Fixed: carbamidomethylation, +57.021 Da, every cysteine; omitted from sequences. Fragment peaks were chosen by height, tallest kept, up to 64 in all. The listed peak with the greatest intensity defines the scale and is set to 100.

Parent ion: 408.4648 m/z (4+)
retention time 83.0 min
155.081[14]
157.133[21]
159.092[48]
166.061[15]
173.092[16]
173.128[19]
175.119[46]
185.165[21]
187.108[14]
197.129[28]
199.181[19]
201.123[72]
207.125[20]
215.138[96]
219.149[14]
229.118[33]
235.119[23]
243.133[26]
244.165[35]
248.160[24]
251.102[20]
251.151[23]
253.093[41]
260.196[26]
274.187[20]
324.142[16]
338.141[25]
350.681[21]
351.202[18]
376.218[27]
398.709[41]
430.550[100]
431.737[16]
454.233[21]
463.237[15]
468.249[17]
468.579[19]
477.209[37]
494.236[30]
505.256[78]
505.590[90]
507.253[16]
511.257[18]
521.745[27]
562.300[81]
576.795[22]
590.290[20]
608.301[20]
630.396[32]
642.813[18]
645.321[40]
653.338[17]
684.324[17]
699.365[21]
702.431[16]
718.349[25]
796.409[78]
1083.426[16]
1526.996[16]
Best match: VELHDLQPHWGATK, probability 99%
Formula: C74H111N21O21; Bond coverage: 9 of 13; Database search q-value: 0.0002; Protein match: Large ribosomal subunit protein uL15 (rplO, O67561); Location: 2-15; Organism: Aquifex aeolicus; Order taken from the database: D5-Q7, G11-A12, T13-K14
Peak identities:
| m/z | ion |
|---|---|
| 248.160 | y2 |
| 376.218 | y4 |
| 562.300 | y5 |
| 699.365 | y6 |
| 796.409 | y7 |
| 398.709 | y7++ |
| 576.795 | y10++ |
| 645.321 | y11++ |
| 430.550 | y11+++ |
| 468.249 | y12+++ |
| 511.257 | y13+++ |
| 229.118 | b2 |
| 201.123 | a2 |
| 494.236 | int(HDLQ) |
| 159.092 | imm. W |
| 468.579 | y12+++ isotope |

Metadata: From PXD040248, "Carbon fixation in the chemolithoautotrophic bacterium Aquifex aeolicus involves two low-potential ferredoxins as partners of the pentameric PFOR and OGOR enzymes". Organism of origin: Aquifex aeolicus. Sample conditions: strain: VF5; material: cells; medium: SME mineral medium with thiosulfate under H2/CO2; time: late exponential phase; extract: total protein extract (5% SDS), S-Trap digestion. Proteins were digested with trypsin. The fragmentation method was HCD, and the measurements were made on Q Exactive.